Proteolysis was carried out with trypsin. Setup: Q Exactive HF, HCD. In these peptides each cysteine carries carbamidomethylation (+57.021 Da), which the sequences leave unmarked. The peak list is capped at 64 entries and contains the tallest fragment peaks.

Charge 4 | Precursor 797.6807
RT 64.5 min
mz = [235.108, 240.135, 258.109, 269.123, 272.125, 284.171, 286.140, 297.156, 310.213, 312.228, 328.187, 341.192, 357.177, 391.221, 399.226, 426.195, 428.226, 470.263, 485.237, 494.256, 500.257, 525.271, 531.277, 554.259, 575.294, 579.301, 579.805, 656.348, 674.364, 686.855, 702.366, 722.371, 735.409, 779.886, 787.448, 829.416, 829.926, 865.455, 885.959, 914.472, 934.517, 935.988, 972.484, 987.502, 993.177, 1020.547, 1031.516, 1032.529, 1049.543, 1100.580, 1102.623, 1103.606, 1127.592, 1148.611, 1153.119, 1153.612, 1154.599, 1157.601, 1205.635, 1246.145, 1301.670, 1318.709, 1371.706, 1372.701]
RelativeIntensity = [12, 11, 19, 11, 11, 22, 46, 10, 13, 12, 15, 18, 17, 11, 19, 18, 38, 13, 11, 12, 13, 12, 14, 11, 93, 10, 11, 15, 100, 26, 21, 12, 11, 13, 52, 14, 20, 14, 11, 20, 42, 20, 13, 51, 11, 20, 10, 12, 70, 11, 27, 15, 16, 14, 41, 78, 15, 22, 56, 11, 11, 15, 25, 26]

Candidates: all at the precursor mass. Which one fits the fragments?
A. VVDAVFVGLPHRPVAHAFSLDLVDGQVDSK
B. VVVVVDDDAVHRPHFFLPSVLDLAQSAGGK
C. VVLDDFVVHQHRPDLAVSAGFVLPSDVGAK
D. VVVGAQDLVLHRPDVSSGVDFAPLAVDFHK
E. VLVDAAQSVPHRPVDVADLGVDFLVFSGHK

Candidate E, VLVDAAQSVPHRPVDVADLGVDFLVFSGHK. Series b and y, matched ions: 1 for A, 2 for B, 3 for C, 1 for D and 18 for E.

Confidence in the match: 0.99
Fragment assignments: 235.108 int FS, 258.109 int DAA, 272.125 int GVD, 284.171 y2, 286.140 int VDA, 312.228 b3, 328.187 int LVD, 341.192 y3, 357.177 int VDAA, 391.221 int PHR, 399.226 int LVDA, 428.226 y4, 525.271 y9++, 575.294 y5, 656.348 y6-H2O, 674.364 y6, 702.366 int PHRPVD, 735.409 b14++, 787.448 y7, 934.517 y8, 1020.547 b20++, 1032.529 y9-NH3, 1049.543 y9, 1100.580 b11-NH3, 1127.592 b22++, 1148.611 y10, 1153.119 y21++, 1153.612 y21++ 13C, 1205.635 y11, 1246.145 y23++, 1318.709 y12, 1372.701 y26-NH3++